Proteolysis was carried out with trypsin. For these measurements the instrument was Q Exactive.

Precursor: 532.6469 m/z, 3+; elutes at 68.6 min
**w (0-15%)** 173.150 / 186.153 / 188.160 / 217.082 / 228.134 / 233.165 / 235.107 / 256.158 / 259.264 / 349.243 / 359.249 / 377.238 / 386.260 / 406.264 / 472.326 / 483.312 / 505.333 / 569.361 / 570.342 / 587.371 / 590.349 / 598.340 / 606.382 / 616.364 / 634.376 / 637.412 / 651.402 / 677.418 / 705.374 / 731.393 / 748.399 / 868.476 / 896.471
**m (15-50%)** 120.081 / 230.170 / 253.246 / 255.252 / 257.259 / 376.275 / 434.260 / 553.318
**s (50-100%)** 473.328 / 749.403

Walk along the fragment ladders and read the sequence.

The precursor ion (m/z 532.6469, charge 3+) has a neutral mass of 1594.919 Da.

Here is the y series, read from the C-terminus and starting from water plus a proton (19.018):
y1 376.275: +357.257 = K(+229.16)
y2 473.328: +97.053 = P
y3 587.371: +114.043 = N
Whole peptide (MH+) minus the last y ion: 1008.56 = an unresolved gap

The b ladder begins at 1.007 (a proton) and is read from the N-terminus:
b1 377.238: +376.231 = F with the terminal +229.16
b2 434.260: +57.022 = G
b4 634.376: +200.116 = a gap consistent with L/I + S, or T + V
b5 749.403: +115.027 = D
b6 896.471: +147.068 = F

From b 896.471, y 587.371 and the neutral mass: 113.09 = L/I

These singly charged ions give only part of the sequence: [TMT6plex]-FG[gap 200.116]DFLNPK[TMT6plex]. Leu and Ile weigh the same, so both are written L.

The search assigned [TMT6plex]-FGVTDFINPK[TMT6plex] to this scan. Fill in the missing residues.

200.116 = VT (calculated 200.116)
Peptide mass: 1594.912 Da (calculated).

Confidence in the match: secure
Fragment assignments: 749.403 b5; 473.328 y2; 120.081 imm. F; 376.275 y1; 230.170 cleaved tag; 434.260 b2; 896.471 b6; 868.476 a6; 505.333 a3; 587.371 y3; 377.238 b1; 634.376 b4; 616.364 b4-18; 349.243 a1; 731.393 b5-18; 570.342 y3-17; 217.082 int. TD; 569.361 y3-18; 406.264 a2; 359.249 y1-17; 228.134 int. IN; 606.382 a4